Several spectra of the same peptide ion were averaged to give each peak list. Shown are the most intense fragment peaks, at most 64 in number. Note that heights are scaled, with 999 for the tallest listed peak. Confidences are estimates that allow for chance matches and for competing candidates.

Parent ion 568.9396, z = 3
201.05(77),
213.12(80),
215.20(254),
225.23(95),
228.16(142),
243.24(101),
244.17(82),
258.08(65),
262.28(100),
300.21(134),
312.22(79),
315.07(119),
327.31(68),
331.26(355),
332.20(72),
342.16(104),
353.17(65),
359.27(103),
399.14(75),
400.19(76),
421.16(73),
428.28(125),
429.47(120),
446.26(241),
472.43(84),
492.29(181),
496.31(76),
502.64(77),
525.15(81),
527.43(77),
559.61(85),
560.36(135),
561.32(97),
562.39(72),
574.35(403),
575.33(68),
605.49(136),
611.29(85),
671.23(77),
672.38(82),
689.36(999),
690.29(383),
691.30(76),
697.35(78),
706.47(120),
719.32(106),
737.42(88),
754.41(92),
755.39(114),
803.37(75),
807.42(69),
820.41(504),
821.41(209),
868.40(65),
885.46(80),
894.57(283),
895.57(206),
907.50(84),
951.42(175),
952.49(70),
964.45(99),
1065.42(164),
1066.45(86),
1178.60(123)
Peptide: GAGEIVLNMMN(deam)QDGVR
Confidence in the match: 99%
Other possibilities: -
Chemical formula: C69H117N21O25S2
Theoretical neutral mass: 1703.7971 Da
Intensity explained: 51%
Bonds covered: 10 of 15
Order not shown by the fragments: G1-E4, G14-R16
Fragment matches: {"b4+": 315.07, "y3+": 331.26, "b5+": 428.28, "y4+": 446.26, "b6+": 527.43, "y5+": 574.35, "y5+ M+1": 575.33, "y6-NH3+": 672.38, "y6+": 689.36, "y6+ M+1": 690.29, "b8-NH3+": 737.42, "b8+": 754.41, "y7-NH3+": 803.37, "y7+": 820.41, "y7+ M+1": 821.41, "b9-NH3+": 868.40, "b9+": 885.46, "y8+": 951.42, "y8+ M+1": 952.49, "y9+": 1065.42, "y9+ M+1": 1066.45, "y10+": 1178.60}

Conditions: Sample source (organism): Escherichia coli. How were the ions fragmented? By HCD. Expect fragment mass errors of up to 0.5 m/z.